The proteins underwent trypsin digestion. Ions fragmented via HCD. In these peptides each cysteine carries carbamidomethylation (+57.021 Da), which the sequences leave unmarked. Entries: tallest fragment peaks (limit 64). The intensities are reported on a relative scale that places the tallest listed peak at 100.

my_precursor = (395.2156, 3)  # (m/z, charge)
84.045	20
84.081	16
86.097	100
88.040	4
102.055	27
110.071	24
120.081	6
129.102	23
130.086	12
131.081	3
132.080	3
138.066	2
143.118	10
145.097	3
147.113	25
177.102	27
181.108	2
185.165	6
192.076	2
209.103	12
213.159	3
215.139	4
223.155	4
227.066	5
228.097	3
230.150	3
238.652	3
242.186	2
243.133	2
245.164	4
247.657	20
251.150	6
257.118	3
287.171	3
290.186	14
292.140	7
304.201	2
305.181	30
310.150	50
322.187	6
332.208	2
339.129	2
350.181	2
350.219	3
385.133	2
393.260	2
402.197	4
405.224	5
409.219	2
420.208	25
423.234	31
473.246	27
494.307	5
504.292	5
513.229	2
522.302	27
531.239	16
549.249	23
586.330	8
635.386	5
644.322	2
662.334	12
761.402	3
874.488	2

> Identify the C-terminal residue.
The residue is lysine (K).

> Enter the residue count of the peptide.
The peptide has 11 residues.

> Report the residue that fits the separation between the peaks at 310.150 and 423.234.
Measured gap 113.084 versus residue mass 113.084: a match to leucine or isoleucine (L/I).

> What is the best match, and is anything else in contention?
TAHIVLEDGTK - 99%

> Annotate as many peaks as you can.
147.11: y1, 305.18: y3, 420.21: y4, 549.25: y5, 662.33: y6, 761.40: y7, 874.49: y8, 310.15: b3, 423.23: b4, 522.30: b5, 635.39: b6, 129.10: y1-H2O, 130.09: y1-NH3, 230.15: y2-H2O, 287.17: y3-H2O, 402.20: y4-H2O, 531.24: y5-H2O, 644.32: y6-H2O, 292.14: b3-H2O, 405.22: b4-H2O, 504.29: b5-H2O, 145.10: a2, 494.31: a5, 181.11: internal-AH-CO, 185.17: internal-IV-CO, 209.10: internal-AH, 213.16: internal-IV, 215.14: internal-LE-CO, 223.16: internal-HI-CO, 243.13: internal-LE, 251.15: internal-HI, 322.19: internal-AHI, 350.22: internal-HIV, 84.05: E-H2O immonium, 84.08: K-NH3 immonium, 86.10: L/I immonium, 88.04: D immonium, 102.06: E immonium, 110.07: H immonium